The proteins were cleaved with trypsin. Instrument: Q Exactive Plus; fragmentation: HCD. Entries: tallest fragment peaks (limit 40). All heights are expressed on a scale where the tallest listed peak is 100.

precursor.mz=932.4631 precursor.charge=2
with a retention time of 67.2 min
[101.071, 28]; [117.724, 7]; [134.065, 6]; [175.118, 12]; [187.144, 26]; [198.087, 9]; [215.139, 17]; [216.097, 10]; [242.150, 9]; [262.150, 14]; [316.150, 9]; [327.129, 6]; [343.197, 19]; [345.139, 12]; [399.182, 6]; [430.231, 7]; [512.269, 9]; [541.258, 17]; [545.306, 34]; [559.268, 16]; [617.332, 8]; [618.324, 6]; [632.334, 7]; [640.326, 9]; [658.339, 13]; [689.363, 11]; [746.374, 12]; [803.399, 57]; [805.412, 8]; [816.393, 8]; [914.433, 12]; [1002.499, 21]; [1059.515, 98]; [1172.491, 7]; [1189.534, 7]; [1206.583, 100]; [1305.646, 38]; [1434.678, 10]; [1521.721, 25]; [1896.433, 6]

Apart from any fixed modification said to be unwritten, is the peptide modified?
No reportable modification.

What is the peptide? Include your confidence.
TLQSEVFGAQGGGSPSVSR
Certainty: very high

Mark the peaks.
- 101.071: imm. Q
- 175.118: y1
- 187.144: a2
- 198.087: QS-H2O internal
- 215.139: b2
- 216.097: QS internal
- 242.150: LQ internal
- 262.150: y2
- 316.150: SEV internal
- 327.129: QSE-H2O internal
- 343.197: b3
- 345.139: QSE internal
- 430.231: b4
- 541.258: b5-H2O
- 545.306: y5
- 559.268: b5
- 632.334: y6
- 640.326: b6-H2O
- 658.339: b6
- 689.363: y7
- 746.374: y8
- 803.399: y9
- 805.412: b7
- 816.393: y17-H2O++
- 914.433: y10-NH3
- 1002.499: y11
- 1059.515: y12
- 1206.583: y13
- 1305.646: y14
- 1434.678: y15
- 1521.721: y16

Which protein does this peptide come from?
40S ribosomal protein S7 (AXG93_1175s1600, A0A176VMJ0), residues 167 to 185; number of other genes with the same peptide: 1.

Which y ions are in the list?
y1, y2, y5, y6, y7, y8, y9, y11, y12, y13, y14, y15 and y16.

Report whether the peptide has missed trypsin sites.
The peptide contains none.